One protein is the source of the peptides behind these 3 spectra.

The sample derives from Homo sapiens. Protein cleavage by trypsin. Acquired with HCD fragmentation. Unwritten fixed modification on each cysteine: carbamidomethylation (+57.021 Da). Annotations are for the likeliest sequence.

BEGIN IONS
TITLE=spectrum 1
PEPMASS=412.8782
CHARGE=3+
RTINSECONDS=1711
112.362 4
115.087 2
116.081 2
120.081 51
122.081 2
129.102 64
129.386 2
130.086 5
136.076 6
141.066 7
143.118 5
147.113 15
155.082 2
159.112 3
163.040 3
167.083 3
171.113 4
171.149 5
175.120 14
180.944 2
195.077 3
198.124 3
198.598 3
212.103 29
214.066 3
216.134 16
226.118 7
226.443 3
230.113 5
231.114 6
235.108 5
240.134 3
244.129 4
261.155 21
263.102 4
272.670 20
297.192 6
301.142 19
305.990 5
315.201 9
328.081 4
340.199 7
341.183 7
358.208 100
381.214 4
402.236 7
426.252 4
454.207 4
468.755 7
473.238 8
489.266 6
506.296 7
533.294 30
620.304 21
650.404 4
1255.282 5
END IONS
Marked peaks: 147.11 [y1] | 261.16 [y2] | 358.21 [y3] | 473.24 [y4] | 620.30 [y5] | 216.13 [b2] | 315.20 [b3] | 402.24 [b4] | 489.27 [b5] | 129.10 [y1-H2O] | 130.09 [y1-NH3] | 244.13 [y2-NH3] | 340.20 [y3-H2O] | 341.18 [y3-NH3] | 198.12 [b2-H2O] | 297.19 [b3-H2O] | 212.10 [int PN] | 235.11 [int FD-CO] | 263.10 [int FD] | 120.08 [imm. F]
Candidate sequences:
* SKVSSQFDPNK	99%

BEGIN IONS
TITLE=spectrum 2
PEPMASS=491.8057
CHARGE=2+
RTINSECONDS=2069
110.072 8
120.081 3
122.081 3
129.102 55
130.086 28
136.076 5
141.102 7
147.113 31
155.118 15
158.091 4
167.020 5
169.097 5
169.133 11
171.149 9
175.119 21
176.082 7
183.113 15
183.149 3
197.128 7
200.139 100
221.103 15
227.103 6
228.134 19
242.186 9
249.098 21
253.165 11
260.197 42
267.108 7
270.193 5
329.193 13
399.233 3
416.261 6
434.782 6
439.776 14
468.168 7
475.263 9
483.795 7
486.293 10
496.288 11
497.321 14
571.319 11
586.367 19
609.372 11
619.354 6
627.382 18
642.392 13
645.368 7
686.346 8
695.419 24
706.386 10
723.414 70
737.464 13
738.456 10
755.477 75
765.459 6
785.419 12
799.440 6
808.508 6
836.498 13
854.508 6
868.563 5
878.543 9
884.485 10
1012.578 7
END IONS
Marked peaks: 147.11 [y1] | 260.20 [y2] | 486.29 [y4] | 642.39 [y5] | 755.48 [y6] | 868.56 [y7] | 434.78 [y7(2+)] | 228.13 [b2] | 497.32 [b4] | 723.41 [b6] | 836.50 [b7] | 129.10 [y1-H2O] | 130.09 [y1-NH3] | 242.19 [y2-H2O] | 738.46 [y6-NH3] | 706.39 [b6-NH3] | 200.14 [a2] | 695.42 [a6] | 808.51 [a7] | 227.10 [int PQ(deam)] | 270.19 [int IR] | 496.29 [int IRPQ(deam)]
Candidate sequences:
* NIIRPQ(deam)LK	99%

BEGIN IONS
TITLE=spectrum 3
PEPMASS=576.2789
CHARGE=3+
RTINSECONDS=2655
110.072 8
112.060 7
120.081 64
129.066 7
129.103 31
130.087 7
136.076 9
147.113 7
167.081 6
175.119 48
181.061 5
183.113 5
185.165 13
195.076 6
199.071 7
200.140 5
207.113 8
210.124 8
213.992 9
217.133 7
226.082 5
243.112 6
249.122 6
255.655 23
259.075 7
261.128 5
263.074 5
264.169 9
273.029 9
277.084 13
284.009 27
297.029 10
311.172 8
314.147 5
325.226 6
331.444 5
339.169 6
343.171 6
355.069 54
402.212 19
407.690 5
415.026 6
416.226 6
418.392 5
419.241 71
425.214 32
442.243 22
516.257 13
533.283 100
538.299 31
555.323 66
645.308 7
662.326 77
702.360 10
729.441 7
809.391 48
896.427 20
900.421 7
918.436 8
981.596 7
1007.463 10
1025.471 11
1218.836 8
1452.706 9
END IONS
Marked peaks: 175.12 [y1] | 419.24 [y3] | 210.12 [y3(2+)] | 533.28 [y4] | 662.33 [y5] | 809.39 [y6] | 896.43 [y7] | 1025.47 [y8] | 200.14 [b2] | 442.24 [b4] | 555.32 [b5] | 702.36 [b6] | 918.44 [b8] | 402.21 [y3-NH3] | 516.26 [y4-NH3] | 1007.46 [y8-H2O] | 183.11 [b2-NH3] | 311.17 [b3-NH3] | 425.21 [b4-NH3] | 538.30 [b5-NH3] | 343.17 [b6-NH3(2+)] | 407.69 [b7-NH3(2+)] | 900.42 [b8-H2O] | 259.08 [int M(ox)E-H2O] | 261.13 [int IM(ox)] | 277.08 [int M(ox)E] | 314.15 [int AQN] | 120.08 [imm. F]
Candidate sequences:
* KAQNIM(ox)ESFENPFR	99%

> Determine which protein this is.
Exosome complex component 10 (EXOSC10, Q01780).

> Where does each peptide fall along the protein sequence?
NIIRPQLK (179-186), KAQNIMESFENPFR (680-693), SKVSSQFDPNK (834-844).

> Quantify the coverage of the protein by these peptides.
4% coverage, from 33 of 885 residues.